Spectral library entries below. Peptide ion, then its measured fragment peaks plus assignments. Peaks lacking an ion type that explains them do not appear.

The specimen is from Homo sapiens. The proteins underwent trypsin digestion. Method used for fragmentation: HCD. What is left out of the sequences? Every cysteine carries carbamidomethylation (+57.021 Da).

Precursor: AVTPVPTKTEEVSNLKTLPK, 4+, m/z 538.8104
129.1022	100	y1-H2O
143.1178	56	a2
147.1127	27	y1
171.1127	48	b2
244.1655	31	y2
327.2026	6	int. PTK
357.2498	3	y3
562.3210	27	y15+++
842.9785	29	y15++
900.5497	10	y8
999.6190	3	y9
1128.6597	3	y10
1257.7106	3	y11
1358.7526	4	y12
Reliability: confident

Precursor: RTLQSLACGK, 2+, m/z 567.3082
129.1022	100	y1-H2O
133.0430	24	imm. C(cam)
147.1128	41	y1
201.1234	9	int. SL
204.1342	52	y2
215.1389	20	int. TL
341.2044	5	b6-H2O++
347.1398	4	y3-NH3
350.2115	4	b6++
364.1649	41	y3
400.2185	6	int. QSLA
435.2018	17	y4
499.2983	11	b4
558.2995	10	p-H2O++
558.7955	26	p-NH3++
586.3306	21	b5
635.3174	7	y6
671.4199	16	a6
699.4142	29	b6
742.4564	27	a7
770.4512	60	b7
902.4865	18	a8
930.4814	28	b8
959.5097	12	a9
987.5027	26	b9
Reliability: confident